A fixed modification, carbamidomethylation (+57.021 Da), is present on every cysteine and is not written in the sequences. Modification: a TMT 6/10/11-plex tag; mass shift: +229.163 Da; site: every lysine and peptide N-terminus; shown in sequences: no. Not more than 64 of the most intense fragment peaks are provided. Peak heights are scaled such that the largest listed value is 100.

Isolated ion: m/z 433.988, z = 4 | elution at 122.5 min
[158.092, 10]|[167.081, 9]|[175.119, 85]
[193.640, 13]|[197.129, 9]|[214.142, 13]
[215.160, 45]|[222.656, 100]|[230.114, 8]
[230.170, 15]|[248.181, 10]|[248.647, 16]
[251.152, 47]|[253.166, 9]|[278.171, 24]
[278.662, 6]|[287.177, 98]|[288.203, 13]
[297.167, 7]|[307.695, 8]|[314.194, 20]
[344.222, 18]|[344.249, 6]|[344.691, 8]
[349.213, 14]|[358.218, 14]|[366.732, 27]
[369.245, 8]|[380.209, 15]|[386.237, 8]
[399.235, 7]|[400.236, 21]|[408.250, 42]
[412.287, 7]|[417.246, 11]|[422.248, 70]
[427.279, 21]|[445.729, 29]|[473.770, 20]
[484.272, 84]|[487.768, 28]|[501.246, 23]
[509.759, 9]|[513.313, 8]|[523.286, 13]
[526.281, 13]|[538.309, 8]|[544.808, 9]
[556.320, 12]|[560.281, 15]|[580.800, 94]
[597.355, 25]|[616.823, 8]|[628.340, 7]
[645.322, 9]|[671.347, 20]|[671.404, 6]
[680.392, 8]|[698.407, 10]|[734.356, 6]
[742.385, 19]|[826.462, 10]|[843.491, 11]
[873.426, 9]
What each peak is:
158.092	y(1)-NH3
175.119	y(1)
193.640	b(1)++
214.142	y(3)-NH3++
222.656	y(3)++
230.114	int. TQ
230.170	whole tag
251.152	b(2)++
278.171	y(4)-H2O++
278.662	y(4)-NH3++
287.177	y(4)++
307.695	b(3)++
314.194	y(2)-NH3
344.691	y(5)++
349.213	b(4)-H2O++
358.218	b(4)++
380.209	y(6)++
399.235	int. ELR
422.248	b(5)++
427.279	y(3)-NH3
445.729	y(7)++
484.272	b(2)-NH3
487.768	b(6)++
501.246	y(8)-NH3++
509.759	y(8)++
523.286	b(7)++
556.320	y(4)-NH3
560.281	y(9)++
580.800	b(8)++
597.355	b(3)-NH3
616.823	y(10)++
645.322	b(9)++
671.347	y(5)-NH3
698.407	b(4)-NH3
742.385	y(6)-NH3
826.462	b(5)-NH3
843.491	b(5)
873.426	y(7)-NH3
Candidate: RDLTQMADELRR, probability 99%
Elemental formula: C68[13C]4H126N23[15N]O23S
Monoisotopic mass: 1731.9253 Da
Intensity explained: 74%
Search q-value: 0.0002
Source protein: N-alpha-acetyltransferase 10 (NAA10, P41227)
Residues: 149-160
Measured neutral mass: 1731.923 Da
Order not shown by the fragments: L10-R11

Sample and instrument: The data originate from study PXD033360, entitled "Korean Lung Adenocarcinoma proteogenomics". Source organism: Homo sapiens. Experimental condition: material: lung tissue; clinical group: never-smoker lung adenocarcinoma without EGFR or ALK alteration; extract: tryptic peptides, high-pH reversed-phase fraction, global proteome; fraction: 13. Peptides were generated by digestion with trypsin. These are HCD spectra acquired on Q Exactive.